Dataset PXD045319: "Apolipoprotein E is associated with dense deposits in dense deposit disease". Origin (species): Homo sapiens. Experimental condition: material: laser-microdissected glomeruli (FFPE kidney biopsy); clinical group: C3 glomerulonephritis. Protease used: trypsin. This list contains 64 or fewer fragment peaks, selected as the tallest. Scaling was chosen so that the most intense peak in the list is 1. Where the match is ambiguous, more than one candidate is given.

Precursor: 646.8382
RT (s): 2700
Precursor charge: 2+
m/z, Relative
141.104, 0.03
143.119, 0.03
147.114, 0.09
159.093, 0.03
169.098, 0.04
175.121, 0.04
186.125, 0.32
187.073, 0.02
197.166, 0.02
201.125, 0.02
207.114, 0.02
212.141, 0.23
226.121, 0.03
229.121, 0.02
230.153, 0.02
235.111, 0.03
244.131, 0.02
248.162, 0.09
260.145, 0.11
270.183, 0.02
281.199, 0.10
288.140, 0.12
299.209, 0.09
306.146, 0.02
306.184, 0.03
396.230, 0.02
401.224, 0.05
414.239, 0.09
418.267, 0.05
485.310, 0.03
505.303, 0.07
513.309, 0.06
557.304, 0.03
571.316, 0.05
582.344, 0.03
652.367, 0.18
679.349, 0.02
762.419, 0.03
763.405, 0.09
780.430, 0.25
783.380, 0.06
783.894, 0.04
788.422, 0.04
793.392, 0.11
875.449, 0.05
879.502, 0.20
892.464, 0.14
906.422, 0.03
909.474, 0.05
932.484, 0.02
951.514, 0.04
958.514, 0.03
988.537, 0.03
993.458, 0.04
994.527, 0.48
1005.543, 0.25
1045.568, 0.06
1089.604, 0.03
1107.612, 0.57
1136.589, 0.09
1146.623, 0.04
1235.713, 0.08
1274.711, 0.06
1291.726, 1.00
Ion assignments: y1 +K (147.114), y6 (679.349), y7 +N (793.392), y8 +V (892.464), y9 +L (1005.543), y10 +M (1136.589), b2 +[Carbamidomethyl]-VM (288.140), b3 +L (401.224), a2 (260.145)
Candidates, best first:
1) [Carbamidomethyl]-VMLVNSMNTVK, 0.85
Mods: carbamidomethylation on the N-terminus | Theoretical neutral mass: 1291.6628 Da | Error: -0.8 ppm | Backbone bonds with an ion: 6 of 10 | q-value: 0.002 | Precursor neutral mass: 1291.662 Da